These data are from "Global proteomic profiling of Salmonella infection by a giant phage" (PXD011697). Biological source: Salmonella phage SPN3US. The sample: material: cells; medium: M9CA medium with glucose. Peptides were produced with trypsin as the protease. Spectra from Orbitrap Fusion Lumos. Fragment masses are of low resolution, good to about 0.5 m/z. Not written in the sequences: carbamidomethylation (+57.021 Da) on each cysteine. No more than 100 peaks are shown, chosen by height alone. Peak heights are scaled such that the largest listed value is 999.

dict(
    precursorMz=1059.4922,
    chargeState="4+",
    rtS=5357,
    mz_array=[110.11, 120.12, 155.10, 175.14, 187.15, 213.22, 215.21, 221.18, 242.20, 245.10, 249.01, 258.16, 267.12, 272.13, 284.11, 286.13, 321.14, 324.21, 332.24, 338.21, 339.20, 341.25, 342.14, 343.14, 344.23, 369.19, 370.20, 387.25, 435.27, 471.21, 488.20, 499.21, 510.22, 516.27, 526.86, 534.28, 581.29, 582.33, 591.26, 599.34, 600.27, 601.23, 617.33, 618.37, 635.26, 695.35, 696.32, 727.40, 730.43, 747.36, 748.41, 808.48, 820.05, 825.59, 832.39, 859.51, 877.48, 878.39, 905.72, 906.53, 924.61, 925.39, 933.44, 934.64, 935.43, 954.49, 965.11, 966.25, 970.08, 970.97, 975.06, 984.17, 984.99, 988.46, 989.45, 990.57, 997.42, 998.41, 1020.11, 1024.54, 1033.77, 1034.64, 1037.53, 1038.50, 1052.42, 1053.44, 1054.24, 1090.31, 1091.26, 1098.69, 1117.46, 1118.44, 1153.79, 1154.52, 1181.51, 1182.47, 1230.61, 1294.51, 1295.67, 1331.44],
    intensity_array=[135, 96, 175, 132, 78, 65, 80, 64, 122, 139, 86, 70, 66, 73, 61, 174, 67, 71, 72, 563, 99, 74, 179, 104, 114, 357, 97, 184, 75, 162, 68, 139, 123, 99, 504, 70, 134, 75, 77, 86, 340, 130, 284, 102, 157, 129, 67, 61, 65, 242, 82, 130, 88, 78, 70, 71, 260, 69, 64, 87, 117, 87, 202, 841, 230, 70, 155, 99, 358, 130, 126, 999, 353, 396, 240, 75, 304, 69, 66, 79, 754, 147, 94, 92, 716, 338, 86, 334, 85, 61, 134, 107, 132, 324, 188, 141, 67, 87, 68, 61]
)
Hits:
#1 GFHEEPQVLHYDADDGGVVLQPGMTFTIEPM[Oxidation]LNAGDYR (99%)
Mods: oxidation on M31 | Monoisotopic mass: 4233.9412 Da | Error: -0.4 ppm | Measured neutral mass: 4233.940 Da | Order taken from the database: G1-H3, P6-L9, H10-D14, P22-T27, P30-M31, G35-D36
Fragment matches: 110.11 -> imm. H, 120.12 -> imm. F, 175.14 -> y1, 187.15 -> b2-H2O, 321.14 -> y2-NH3, 324.21 -> b3-H2O, 338.21 -> y2, 342.14 -> b3, 435.27 -> y3-H2O, 471.21 -> b4, 510.22 -> y4, 526.86 -> y9²⁺, 581.29 -> y5, 591.26 -> y10²⁺, 600.27 -> b5, 601.23 -> b5+i, 695.35 -> y6, 696.32 -> y6+i, 808.48 -> y7, 820.05 -> b14²⁺, 877.48 -> b15²⁺, 934.64 -> b17²⁺, 965.11 -> y17²⁺, 984.17 -> b18²⁺, 1024.54 -> b19-H2O²⁺, 1033.77 -> b19²⁺, 1037.53 -> b9, 1052.42 -> y9, 1053.44 -> y9+i, 1090.31 -> b20²⁺, 1154.52 -> b21²⁺, 1181.51 -> y10, 1182.47 -> y10+i, 1294.51 -> y11, 1295.67 -> y11+i